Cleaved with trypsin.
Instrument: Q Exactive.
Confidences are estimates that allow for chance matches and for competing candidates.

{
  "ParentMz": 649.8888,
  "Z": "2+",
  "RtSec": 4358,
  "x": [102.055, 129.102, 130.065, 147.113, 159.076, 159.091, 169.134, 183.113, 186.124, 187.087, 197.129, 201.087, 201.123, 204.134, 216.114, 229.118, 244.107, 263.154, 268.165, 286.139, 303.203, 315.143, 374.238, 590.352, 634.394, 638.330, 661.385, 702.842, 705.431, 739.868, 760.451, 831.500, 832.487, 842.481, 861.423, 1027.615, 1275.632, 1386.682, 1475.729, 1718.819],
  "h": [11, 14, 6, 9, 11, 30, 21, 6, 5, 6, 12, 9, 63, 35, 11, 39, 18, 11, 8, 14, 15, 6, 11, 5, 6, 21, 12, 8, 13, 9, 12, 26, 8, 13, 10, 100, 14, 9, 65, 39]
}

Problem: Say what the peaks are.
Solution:
ion	m/z
y1-H2O	129.102
y1	147.113
b2	159.076
internal PVA	268.165
y6	590.352
y7	661.385
y8	760.451
y9	831.500
y11	1027.615

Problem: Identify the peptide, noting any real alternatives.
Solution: SALPVAVATALASK
Posterior probability: 0.99
Likely co-fragmented peptide: VEGWAESQSMHAFLAVGK [z=3] - y2 204.134, b2 229.118, b3 286.139, y3 303.203, y4 374.238, y6 634.394, y7 705.431, y14 1475.729